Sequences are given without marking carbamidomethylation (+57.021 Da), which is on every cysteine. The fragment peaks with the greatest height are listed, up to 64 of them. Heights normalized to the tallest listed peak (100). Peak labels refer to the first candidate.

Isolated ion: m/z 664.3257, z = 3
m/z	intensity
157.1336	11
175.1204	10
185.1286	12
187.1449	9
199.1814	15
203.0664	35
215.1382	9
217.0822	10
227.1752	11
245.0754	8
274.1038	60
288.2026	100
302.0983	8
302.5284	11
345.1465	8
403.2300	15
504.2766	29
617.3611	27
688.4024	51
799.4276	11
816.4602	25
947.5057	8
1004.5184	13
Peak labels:
175.1204,y1 +R
288.2026,y2 +L
403.2300,y3 +D
504.2766,y4 +T
617.3611,y5 +L
688.4024,y6 +A
816.4602,y7 +Q
947.5057,y8 +M
1004.5184,y9 +G
203.0664,b2 +SD
274.1038,b3 +A
799.4276,y7-17
157.1336,internal AL-28
185.1286,internal AL
187.1449,internal LT-28
215.1382,internal LT
217.0822,internal TD
245.0754,internal DE
302.0983,internal DEG
Peptide call: SDALAALTDEGMQALTDLR
How sure: 0.90
Calculated mass: 1989.9677 Da | Error: -6.2 ppm | Matched intensity: 91% | Bonds covered: 11 of 18 | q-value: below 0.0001 | Order not fixed by the main ion series: S1-D2, L4-E10

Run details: Sample origin: Microbacterium sp. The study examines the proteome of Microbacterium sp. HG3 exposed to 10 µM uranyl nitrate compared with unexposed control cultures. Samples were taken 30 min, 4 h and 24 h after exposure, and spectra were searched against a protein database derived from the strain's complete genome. Sample details: strain: HG3. Protease: trypsin. Recorded on Q Exactive HF.